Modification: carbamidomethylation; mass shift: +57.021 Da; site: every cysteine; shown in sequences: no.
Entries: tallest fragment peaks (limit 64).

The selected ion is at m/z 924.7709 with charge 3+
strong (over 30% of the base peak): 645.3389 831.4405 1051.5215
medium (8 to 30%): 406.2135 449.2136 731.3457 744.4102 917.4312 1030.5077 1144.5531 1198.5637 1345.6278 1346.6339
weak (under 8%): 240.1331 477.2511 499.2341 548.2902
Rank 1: YERPNAWLNSGGAGTM[Oxidation]GYSVPAAMGAK (high, 99%)
Modifications: oxidation on M16
Elemental formula: C120H182N34O38S2
Bond coverage: 14 of 26
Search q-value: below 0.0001
What each peak is: [(240.1331, "internal PAA"), (406.2135, "y4"), (449.2136, "b3"), (477.2511, "y5"), (499.2341, "internal PAAMGA"), (548.2902, "y6"), (645.3389, "y7"), (731.3457, "b6"), (744.4102, "y8"), (831.4405, "y9"), (917.4312, "b7"), (1030.5077, "b8"), (1051.5215, "y11"), (1144.5531, "b9"), (1198.5637, "y12"), (1345.6278, "b12"), (1346.6339, "b12 isotope")]

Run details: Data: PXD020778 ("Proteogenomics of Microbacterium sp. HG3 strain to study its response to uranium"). Sample origin: Microbacterium sp. Conditions of this sample: strain: HG3. Protein cleavage by trypsin. Data were collected on Q Exactive HF.